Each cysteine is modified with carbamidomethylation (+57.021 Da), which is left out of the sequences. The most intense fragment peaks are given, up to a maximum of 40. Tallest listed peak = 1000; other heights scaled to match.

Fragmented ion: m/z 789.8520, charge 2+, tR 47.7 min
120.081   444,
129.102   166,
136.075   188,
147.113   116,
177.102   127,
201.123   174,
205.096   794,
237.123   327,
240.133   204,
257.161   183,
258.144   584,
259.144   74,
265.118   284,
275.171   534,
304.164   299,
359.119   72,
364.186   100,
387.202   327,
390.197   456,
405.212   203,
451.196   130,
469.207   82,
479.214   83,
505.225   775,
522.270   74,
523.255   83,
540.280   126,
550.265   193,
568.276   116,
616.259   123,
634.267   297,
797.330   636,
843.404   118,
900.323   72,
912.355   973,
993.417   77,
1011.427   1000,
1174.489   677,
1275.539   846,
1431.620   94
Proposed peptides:
1) FGVTYVDYEN(+0.98)DQK | very strong, 99%
Chemical formula: C71H99N15O26 | Theoretical neutral mass: 1577.6886 Da | Mass error: +0.6 ppm | Cleavages seen: 12 of 12 | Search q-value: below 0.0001 | Protein's organism: Sordaria macrospora | Observed mass: 1577.689 Da | Order not fixed by the main ion series: none
Matched peaks: 120.081: imm(F); 129.102: y1-H2O; 136.075: imm(Y); 147.113: y1; 177.102: a2; 201.123: int. VT; 205.096: b2; 237.123: int. TY-CO; 257.161: y2-H2O; 258.144: y2-NH3; 265.118: int. TY; 275.171: y2; 304.164: b3; 359.119: int. N(+0.98)DQ; 364.186: int. VTY; 387.202: b4-H2O; 390.197: y3; 405.212: b4; 479.214: int. TYVD; 505.225: y4; 540.280: a5; 550.265: b5-H2O; 568.276: b5; 616.259: y5-H2O; 634.267: y5; 797.330: y6; 912.355: y7; 993.417: y8-H2O; 1011.427: y8; 1174.489: y9; 1275.539: y10; 1431.620: y12

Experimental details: The origin of the sample is Sordaria macrospora. The sample: strain: R19027 (wild type); genotype: wild type; genome: PRJNA391581; material: mycelium; time: 7 days; medium: BMM liquid medium; method: trypsin digestion, pH 8. Proteolysis: trypsin.